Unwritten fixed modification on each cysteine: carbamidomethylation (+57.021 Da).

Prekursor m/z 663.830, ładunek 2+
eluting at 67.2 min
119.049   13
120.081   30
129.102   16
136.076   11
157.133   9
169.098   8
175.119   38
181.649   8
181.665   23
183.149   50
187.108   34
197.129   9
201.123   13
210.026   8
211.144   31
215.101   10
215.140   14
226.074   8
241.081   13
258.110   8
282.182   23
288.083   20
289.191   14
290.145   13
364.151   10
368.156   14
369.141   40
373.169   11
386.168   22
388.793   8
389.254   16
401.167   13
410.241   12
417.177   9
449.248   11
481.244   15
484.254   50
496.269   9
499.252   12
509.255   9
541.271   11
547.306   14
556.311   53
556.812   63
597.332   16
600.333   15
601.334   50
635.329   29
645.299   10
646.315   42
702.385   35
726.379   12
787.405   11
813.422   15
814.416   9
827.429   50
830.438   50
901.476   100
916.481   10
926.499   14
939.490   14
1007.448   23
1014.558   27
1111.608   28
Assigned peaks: 175.119 (y1) | 290.145 (y2) | 484.254 (y4) | 597.332 (y5) | 726.379 (y6) | 827.429 (y7) | 926.499 (y8) | 635.329 (y11^2) | 288.083 (b3) | 401.167 (b4)
Candidate: GDDLVTEIPPDR
Certainty: 0.99
Chemical formula: C56H91N15O22
Calculated mass: 1325.6463 Da
Share of listed intensity explained: 18%
Bonds covered: 9 of 11
Stretches of unproven order: none
Probably mixed in: DVPLAQTPDTLR/2 at m/z 663.36, with 215.101 (b2) | 389.254 (y3) | 601.334 (y5) | 702.385 (y6) | 830.438 (y7) | 901.476 (y8) | 1014.558 (y9) | 1111.608 (y10)

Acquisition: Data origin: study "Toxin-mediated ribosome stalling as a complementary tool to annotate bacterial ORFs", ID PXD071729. Species of origin: Mycobacterium tuberculosis H37Rv. Protein cleavage by trypsin. Spectra were acquired on Orbitrap Eclipse.